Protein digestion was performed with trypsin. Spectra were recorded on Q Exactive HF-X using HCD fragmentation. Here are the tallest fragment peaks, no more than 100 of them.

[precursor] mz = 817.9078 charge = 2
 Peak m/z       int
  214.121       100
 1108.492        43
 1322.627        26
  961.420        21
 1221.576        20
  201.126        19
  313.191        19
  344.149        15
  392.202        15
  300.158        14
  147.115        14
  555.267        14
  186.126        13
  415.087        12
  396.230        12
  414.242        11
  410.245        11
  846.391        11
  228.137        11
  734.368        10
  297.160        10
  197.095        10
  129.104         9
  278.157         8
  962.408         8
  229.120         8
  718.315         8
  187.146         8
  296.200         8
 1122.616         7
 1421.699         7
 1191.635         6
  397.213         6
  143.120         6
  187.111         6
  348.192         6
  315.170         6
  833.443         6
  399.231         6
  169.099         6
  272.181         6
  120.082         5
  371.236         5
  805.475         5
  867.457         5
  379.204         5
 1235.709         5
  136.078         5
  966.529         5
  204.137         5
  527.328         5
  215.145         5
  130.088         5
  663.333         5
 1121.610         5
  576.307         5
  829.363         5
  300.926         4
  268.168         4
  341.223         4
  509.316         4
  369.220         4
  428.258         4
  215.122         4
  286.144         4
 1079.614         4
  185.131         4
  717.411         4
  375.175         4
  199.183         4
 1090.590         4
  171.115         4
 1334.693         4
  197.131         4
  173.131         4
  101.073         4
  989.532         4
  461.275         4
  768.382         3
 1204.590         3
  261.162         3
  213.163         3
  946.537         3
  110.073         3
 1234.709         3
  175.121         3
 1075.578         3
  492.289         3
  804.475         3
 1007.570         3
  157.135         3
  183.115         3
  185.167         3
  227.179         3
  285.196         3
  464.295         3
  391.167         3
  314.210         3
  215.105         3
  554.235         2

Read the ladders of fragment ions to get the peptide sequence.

The neutral mass is 1633.801 Da for the 2+ precursor at m/z 817.9078.

Stepping through the y ions from the C-terminus, beginning from water plus a proton (19.018):
y1 147.115: +128.097 = K
y2 278.157: +131.042 = M
y3 392.202: +114.045 = N
y4 555.267: +163.065 = Y
y6 846.391: +291.124 = maybe Q + Y; order not shown
y7 961.420: +115.029 = D
y8 1108.492: +147.072 = F
y9 1221.576: +113.084 = L/I
y10 1322.627: +101.051 = T
y11 1421.699: +99.072 = V
Spacing between the final y ion and MH+: 213.11 = maybe G + R, or N + V; order not shown

b ions: N-terminus first, starting mass one proton (1.007):
b2 214.121: +213.114 = maybe G + R, or N + V; order not shown
b3 313.191: +99.070 = V
b4 414.242: +101.051 = T
b5 527.328: +113.086 = L/I

So far the sequence reads [gap 213.114]VTLFD[gap 291.124]YNMK, with masses in place of the unread parts. L stands for leucine or isoleucine, which have the same mass.

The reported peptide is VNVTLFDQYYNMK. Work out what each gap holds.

- VN: calculated 213.111, observed 213.114
- QY: calculated 291.122, observed 291.124
Whole peptide: calculated 1633.781 Da, measured 1633.801.

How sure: 99%
Identified fragments: 101.073 [Q immonium]; 120.082 [F immonium]; 129.104 [y_1-H2O]; 130.088 [y_1-NH3]; 136.078 [Y immonium]; 147.115 [y_1]; 186.126 [a_2]; 197.095 [b_2-NH3]; 214.121 [b_2]; 261.162 [LF internal]; 278.157 [y_2]; 285.196 [a_3]; 296.200 [VTL-H2O internal]; 297.160 [NVT-H2O internal]; 313.191 [b_3]; 314.210 [VTL internal]; 315.170 [NVT internal]; 375.175 [y_3-NH3]; 391.167 [FDQ internal]; 392.202 [y_3]; 396.230 [b_4-H2O]; 397.213 [b_4-NH3]; 414.242 [b_4]; 428.258 [NVTL internal]; 509.316 [b_5-H2O]; 527.328 [b_5]; 554.235 [FDQY internal]; 555.267 [y_4]; 829.363 [y_6-NH3]; 846.391 [y_6]; 961.420 [y_7]; 1108.492 [y_8]; 1221.576 [y_9]; 1322.627 [y_10]; 1421.699 [y_11]
Probably mixed in: VTTEEELVAAMSQAR [z=2] - 175.121 [y_1]; 201.126 [b_2]; 663.333 [y_6]; 734.368 [y_7]; 833.443 [y_8]; 1075.578 [y_10]